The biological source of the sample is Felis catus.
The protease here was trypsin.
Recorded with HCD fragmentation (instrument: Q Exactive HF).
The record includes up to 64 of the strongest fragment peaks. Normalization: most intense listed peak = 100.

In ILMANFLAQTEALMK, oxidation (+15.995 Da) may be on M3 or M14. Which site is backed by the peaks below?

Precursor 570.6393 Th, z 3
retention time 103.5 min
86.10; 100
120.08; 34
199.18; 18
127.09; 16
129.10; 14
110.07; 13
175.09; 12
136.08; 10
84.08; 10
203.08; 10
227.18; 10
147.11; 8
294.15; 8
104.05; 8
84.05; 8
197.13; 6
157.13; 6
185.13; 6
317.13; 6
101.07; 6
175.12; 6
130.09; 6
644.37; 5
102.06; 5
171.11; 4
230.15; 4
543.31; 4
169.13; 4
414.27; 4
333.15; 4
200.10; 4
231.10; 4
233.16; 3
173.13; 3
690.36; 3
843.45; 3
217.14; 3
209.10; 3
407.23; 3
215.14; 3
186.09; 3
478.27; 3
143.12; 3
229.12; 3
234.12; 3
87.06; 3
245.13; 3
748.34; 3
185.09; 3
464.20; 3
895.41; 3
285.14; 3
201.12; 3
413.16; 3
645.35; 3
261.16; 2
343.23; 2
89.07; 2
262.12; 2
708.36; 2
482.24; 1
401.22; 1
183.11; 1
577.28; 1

Ion(s) y2 at 294.15, y3 at 407.23 and b6 at 690.36: match for M14, no match for M3. Answer: M14 (ILMANFLAQTEALM[+15.9949]K).

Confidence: 99%
Labelled peaks: 86.10: immonium L/I, 120.08: immonium F, 199.18: a2, 129.10: y1-H2O, 175.09: int. MA-CO, 84.08: immonium K-NH3, 203.08: int. MA, 227.18: b2, 147.11: y1, 294.15: y2, 104.05: immonium M, 84.05: immonium E-H2O, 157.13: int. LA-CO, 185.13: int. LA, 317.13: int. MAN, 101.07: immonium Q, 130.09: y1-NH3, 102.06: immonium E, 230.15: y2-CH4SO, 414.27: y4-CH4SO, 333.15: int. ANF, 200.10: int. AQ, 231.10: int. TE, 690.36: b6, 843.45: y8-CH4SO, 217.14: int. LM-CO, 407.23: y3, 186.09: int. AN, 478.27: y4, 234.12: int. NF-CO, 87.06: immonium N, 245.13: int. LM, 464.20: int. MANF, 343.23: y3-CH4SO, 262.12: int. NF, 708.36: y6